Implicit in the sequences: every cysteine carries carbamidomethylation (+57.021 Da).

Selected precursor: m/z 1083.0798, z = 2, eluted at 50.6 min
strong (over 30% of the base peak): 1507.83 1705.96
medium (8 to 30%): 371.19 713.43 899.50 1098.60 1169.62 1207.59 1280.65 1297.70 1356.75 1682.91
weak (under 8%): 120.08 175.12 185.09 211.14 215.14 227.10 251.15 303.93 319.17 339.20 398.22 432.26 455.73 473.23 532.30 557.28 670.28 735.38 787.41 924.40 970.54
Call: AGFPSPTPIQAQAWPIALSGR
Assignment confidence: 99%
Molecular formula: C100H153N27O27; Intensity explained: 63%; Backbone bonds with an ion: 11 of 20; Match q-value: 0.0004; Protein: RNA helicase (PPAR00522_LOCUS8497, A0A7S0YC64); Residues: 160-180; Measured neutral mass: 2164.145 Da; Stretches of unproven order: A1-S5, P8-I9, Q10-A11, P15-A17, S19-G20
Fragment ions: 175.12 [y1], 319.17 [y3], 432.26 [y4], 713.43 [y7], 899.50 [y8], 970.54 [y9], 1098.60 [y10], 1297.70 [y12], 1507.83 [y14], 1705.96 [y16], 557.28 [b6], 185.09 [int(PS)], 211.14 [int(PI)], 339.20 [int(PIQ)], 120.08 [immonium F]

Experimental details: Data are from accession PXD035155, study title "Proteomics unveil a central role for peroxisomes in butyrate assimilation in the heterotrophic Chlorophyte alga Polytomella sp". Sample organism: Polytomella sp. SAG 198.80. Proteolysis: trypsin. The spectra were recorded on Q Exactive HF.